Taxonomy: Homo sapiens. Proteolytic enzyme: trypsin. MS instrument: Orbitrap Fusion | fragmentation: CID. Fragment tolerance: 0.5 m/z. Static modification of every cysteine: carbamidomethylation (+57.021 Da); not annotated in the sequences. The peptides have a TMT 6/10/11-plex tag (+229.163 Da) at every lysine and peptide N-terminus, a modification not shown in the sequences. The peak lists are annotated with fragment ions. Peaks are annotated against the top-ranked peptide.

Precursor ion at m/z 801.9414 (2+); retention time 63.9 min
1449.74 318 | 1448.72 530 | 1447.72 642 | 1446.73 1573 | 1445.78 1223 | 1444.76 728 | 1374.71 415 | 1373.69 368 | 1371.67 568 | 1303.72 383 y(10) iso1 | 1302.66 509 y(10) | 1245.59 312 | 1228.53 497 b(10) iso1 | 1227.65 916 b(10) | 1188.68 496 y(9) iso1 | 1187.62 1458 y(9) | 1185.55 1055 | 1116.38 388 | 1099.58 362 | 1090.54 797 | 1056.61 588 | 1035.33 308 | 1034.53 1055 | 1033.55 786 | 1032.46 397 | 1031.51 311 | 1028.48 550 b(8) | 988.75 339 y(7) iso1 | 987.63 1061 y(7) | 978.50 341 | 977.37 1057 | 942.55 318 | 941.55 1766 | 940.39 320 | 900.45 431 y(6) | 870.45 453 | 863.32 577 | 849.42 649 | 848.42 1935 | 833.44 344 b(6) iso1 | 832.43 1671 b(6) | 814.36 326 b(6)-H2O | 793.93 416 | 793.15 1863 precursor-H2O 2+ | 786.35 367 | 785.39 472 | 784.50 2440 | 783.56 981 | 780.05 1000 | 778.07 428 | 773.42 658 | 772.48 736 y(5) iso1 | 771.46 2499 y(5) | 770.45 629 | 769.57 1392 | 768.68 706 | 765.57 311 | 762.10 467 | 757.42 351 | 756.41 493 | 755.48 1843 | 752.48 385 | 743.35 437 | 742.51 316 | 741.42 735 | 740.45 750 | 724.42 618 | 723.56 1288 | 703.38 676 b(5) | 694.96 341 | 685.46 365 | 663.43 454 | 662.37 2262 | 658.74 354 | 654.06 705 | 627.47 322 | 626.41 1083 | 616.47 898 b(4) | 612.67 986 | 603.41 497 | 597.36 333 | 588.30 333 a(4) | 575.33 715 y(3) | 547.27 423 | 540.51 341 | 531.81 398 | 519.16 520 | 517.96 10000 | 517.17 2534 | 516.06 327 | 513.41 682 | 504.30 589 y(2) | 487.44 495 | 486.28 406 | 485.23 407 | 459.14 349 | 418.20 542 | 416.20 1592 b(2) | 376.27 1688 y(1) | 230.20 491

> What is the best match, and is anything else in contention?
ADAESEPVAQK
Certainty: confident

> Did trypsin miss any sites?
The peptide contains none.

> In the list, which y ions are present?
y1, y2, y3, y5, y6, y7, y9 and y10.

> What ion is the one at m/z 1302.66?
It is y(10) at m/z 1302.66: the last 10 residues (DAESEPVAQK), charge 1+.

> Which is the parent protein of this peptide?
Methyl-CpG-binding domain protein 4 (MBD4, O95243), residues 271 to 281.